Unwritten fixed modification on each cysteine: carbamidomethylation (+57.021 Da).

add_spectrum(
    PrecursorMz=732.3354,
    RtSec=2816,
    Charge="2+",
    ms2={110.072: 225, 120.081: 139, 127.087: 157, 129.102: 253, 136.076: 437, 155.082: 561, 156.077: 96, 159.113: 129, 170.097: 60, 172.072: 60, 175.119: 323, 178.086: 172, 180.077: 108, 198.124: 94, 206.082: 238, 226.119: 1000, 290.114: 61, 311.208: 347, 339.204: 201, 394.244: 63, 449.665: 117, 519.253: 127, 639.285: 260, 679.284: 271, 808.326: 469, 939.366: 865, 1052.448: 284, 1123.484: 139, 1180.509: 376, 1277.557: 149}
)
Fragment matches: internal-PG-CO at 127.087, internal-PG at 155.082, a2 at 159.113, y1 at 175.119, internal-PGA at 226.119, internal-PGAI at 339.204, y5 at 519.253, y12^2 at 639.285, y6 at 679.284, y7 at 808.326, y8 at 939.366, y9 at 1052.448, y10 at 1123.484, y11 at 1180.509, y12 at 1277.557
Peptide call: VSPGAIMECATGDR (firm, 99%)
Chemical formula: C58H98N18O22S2; Calculated mass: 1462.6544 Da; Error: +1.2 ppm; Share of listed intensity explained: 68%; Cleavages seen: 9 of 13; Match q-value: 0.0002; Species: Equus caballus; Observed mass: 1462.656 Da; Stretches of unproven order: V1-S2, A10-D13

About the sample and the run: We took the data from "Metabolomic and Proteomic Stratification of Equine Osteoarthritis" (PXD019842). This one is from Equus caballus. Recorded for this sample: material: synovial fluid; extract: ProteoMiner depleted. The peptides result from digestion with trypsin. What were the spectra measured on? Q Exactive.